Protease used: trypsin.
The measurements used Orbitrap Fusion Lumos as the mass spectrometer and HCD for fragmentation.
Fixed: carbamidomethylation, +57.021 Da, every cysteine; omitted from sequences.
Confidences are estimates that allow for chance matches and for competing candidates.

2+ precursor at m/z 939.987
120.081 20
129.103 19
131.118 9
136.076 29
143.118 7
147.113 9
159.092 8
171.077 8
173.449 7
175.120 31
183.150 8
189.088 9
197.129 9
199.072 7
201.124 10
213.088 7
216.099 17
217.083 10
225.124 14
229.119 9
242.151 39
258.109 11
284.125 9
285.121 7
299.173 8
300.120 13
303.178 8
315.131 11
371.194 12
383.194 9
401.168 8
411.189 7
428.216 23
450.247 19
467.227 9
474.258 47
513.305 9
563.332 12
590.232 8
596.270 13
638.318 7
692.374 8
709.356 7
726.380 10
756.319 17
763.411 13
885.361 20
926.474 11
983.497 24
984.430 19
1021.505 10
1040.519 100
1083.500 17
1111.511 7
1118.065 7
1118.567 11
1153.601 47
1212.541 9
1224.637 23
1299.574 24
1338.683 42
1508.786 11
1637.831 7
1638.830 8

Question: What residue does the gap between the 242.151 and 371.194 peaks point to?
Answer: For a gap of 129.043, the match is glutamate (E), with residue mass 129.043.

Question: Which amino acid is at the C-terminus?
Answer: Arginine (R)

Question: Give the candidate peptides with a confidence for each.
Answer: IQEGVNALAGYAEIFQR (confident)

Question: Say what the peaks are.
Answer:
175.120: y1
303.178: y2
450.247: y3
563.332: y4
692.374: y5
763.411: y6
926.474: y7
983.497: y8
726.380: y13^2
1508.786: y14
1637.831: y15
242.151: b2
371.194: b3
428.216: b4
225.124: b2-NH3
411.189: b4-NH3
299.173: internal-NAL
315.131: internal-QEG
120.081: Imm-F
136.076: Imm-Y
1638.830: y15 isotope

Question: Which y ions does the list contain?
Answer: y1, y2, y3, y4, y5, y6, y7, y8, y13, y14 and y15.

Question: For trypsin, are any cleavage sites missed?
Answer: None.